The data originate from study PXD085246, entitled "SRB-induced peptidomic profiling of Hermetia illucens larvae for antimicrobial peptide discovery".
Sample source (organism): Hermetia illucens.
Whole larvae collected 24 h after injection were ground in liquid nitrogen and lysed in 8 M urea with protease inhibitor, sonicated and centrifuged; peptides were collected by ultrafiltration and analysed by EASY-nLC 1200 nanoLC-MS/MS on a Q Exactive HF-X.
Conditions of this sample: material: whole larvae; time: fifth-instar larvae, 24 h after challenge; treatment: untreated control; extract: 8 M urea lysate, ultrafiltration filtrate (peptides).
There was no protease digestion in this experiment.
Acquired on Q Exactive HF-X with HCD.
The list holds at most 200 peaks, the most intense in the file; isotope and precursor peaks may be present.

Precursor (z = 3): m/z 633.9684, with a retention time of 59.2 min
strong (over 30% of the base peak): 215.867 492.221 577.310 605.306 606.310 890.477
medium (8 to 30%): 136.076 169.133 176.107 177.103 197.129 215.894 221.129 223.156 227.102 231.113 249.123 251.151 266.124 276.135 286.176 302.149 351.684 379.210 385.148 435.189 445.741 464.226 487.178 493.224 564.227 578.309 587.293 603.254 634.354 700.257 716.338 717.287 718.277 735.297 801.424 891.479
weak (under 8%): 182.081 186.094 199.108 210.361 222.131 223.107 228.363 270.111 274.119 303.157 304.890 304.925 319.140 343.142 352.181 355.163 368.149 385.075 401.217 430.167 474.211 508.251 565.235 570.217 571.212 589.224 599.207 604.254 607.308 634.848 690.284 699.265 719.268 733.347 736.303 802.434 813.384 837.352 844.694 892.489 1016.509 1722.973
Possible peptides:
* FTADENGFQPEGAHLPVA - probable, 90%
Molecular formula: C85H122N22O28; Calculated monoisotopic mass: 1898.8799 Da; Bonds covered: 6 of 17; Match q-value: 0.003; Source protein: Uncharacterized protein (HERILL_LOCUS6162, A0A7R8ULQ9); Protein positions: 88-105; Species: Hermetia illucens; Order not fixed by the main ion series: F1-T2, A3-D4, N6-G7, F8-Q9, P10-L15, P16-A18
Annotation: 286.176 is y3 | 890.477 is y9 | 445.741 is y9^2 | 733.347 is y14^2 | 249.123 is b2 | 435.189 is b4 | 564.227 is b5 | 735.297 is b7 | 231.113 is b2-18 | 302.149 is b3-18 | 717.287 is b7-18 | 718.277 is b7-17 | 221.129 is a2 | 266.124 is internal GAH | 319.140 is internal NGF | 355.163 is internal QPE | 379.210 is internal GAHL | 492.221 is internal PEGAH | 605.306 is internal PEGAHL | 222.131 is a2+i | 493.224 is internal PEGAH+i | 565.235 is b5+i | 606.310 is internal PEGAHL+i | 736.303 is b7+i | 891.479 is y9+i | 892.489 is y9+2i